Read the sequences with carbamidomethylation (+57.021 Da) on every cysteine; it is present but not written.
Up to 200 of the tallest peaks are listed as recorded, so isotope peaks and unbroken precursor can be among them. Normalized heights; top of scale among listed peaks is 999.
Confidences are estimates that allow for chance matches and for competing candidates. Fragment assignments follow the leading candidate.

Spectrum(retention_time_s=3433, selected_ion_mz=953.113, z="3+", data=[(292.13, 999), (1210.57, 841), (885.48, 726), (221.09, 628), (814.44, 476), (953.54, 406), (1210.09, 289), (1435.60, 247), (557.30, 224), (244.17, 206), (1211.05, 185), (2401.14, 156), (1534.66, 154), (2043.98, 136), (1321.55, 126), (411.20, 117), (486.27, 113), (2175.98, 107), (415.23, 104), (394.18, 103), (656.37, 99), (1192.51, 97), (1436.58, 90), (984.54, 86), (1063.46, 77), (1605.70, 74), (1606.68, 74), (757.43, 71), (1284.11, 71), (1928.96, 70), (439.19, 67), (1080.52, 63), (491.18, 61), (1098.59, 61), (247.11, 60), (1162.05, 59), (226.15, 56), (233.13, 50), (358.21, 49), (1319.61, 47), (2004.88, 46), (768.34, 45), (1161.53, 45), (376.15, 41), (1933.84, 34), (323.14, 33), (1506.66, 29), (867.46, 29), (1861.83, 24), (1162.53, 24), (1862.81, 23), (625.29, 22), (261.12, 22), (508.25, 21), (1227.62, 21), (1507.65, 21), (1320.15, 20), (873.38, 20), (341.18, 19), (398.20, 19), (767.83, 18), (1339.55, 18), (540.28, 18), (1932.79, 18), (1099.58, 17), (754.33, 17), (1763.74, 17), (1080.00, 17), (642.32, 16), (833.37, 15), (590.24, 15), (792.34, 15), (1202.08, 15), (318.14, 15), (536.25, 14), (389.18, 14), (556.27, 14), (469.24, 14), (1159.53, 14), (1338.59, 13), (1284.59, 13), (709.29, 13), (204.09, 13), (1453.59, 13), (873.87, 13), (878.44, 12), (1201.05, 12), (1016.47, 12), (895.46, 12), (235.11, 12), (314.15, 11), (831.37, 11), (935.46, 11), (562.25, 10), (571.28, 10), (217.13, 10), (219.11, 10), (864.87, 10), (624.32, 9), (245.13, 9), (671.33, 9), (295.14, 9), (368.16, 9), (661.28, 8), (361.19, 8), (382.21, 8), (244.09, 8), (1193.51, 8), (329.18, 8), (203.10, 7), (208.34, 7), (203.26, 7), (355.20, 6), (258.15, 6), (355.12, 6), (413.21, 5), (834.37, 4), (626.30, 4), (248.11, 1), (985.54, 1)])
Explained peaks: b3 (292.13), y10 (885.48), b2 (221.09), y9 (814.44), y23^2+ (1210.09), y6 (557.30), y2 (244.17), y23-18 (2401.14), y20 (2043.98), a4 (411.20), y5 (486.27), y4 (415.23), y7 (656.37), y11 (984.54), y8 (757.43), y19 (1928.96), b4 (439.19), internal-PYDD (491.18), y12 (1098.59), y2-18 (226.15), internal-PY-28 (233.13), y3 (358.21), y22^2+ (1161.53), internal-PYD (376.15), y10-18 (867.46), internal-PY (261.12), a5 (508.25), y13 (1227.62), y3-17 (341.18), y4-17 (398.20), y6-17 (540.28), y21^2+ (1080.00), b5 (536.25), y5-17 (469.24), y23-18^2+ (1201.05), internal-YA (235.11), internal-AAGN (314.15), internal-FP-28 (217.13), internal-AF (219.11), internal-FP (245.13), internal-EN (244.09), internal-VAGT (329.18), y11 13C (985.54)
Top candidate: GYAFPYDDVSRTEEENVAGTVAAGNPK
P(correct): 99%
PTMs: none
Share of listed intensity explained: 58%
Backbone bonds with an ion: 19 of 26
Source protein: GH64 domain-containing protein (SMACR_05339, A0A8S8ZZV5)
Position in protein: 428-454
Species: Sordaria macrospora
Stretches of unproven order: G1-Y2, V9-E14, P26-K27

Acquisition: In terms of species, the sample is from Sordaria macrospora. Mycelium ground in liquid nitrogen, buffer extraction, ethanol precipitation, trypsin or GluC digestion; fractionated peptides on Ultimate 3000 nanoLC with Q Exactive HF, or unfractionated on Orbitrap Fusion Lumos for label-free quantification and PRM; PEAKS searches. Enzymatic digestion was performed using trypsin.